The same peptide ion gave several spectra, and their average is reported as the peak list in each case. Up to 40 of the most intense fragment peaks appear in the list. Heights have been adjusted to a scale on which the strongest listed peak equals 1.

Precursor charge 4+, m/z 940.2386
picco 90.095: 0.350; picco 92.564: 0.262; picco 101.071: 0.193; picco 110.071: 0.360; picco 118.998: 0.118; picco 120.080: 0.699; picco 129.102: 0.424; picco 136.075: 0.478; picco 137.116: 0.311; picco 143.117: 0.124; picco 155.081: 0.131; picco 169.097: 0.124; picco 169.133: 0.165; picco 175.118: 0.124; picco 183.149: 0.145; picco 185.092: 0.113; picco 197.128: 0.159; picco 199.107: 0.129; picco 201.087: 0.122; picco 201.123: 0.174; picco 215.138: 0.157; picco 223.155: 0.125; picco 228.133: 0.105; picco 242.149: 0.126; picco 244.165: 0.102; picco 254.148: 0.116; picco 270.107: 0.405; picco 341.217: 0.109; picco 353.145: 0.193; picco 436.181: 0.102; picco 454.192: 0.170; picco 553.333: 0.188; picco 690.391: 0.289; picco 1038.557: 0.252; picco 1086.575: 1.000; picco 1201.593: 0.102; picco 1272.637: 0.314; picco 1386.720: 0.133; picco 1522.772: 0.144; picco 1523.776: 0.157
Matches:
1. ACLNDAVELAPGDTTLVPTGLAIHIADPSLAAMMLPR (0.60)
2. other (0.40)
Interpreted peaks:
imm H: 110.071
y1: 175.118
int(GLA): 242.149
int(PGD): 270.107
int(PTGLAI): 553.333
y10: 1086.575
y11: 1201.593
y12: 1272.637
y14: 1522.772
y14 M+1: 1523.776

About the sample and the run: Species sampled: Escherichia coli. Fragmentation was done with HCD.